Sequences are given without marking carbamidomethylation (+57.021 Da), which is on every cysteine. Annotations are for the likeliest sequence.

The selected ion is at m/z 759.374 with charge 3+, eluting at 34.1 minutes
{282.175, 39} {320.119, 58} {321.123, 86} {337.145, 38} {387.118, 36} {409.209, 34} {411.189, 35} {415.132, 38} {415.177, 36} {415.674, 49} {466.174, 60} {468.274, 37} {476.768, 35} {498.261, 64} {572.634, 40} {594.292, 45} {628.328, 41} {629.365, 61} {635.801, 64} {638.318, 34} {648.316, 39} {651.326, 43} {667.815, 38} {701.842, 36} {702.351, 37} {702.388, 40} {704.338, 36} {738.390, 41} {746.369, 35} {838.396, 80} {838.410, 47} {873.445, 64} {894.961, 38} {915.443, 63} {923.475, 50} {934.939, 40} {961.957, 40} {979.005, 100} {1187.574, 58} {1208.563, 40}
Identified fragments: b2 320.119, y5 629.365, y15++ 838.410, y7 873.445, y16++ 894.961, y18++ 979.005
Candidate peptides:
  TW(diox)PALPATLDSAFEDPQTKR | 0.40

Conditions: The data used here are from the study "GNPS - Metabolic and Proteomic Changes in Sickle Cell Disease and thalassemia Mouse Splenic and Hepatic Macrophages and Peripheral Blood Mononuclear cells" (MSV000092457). Taxonomy: Mus musculus. Recorded for this sample: material: spleen macrophages; health: beta-thalassemia; genotype: Hbbth3/+ (heterozygous beta1/beta2 globin deletion). Proteolysis was carried out with trypsin. Mass spectrometer used: timsTOF Pro 2.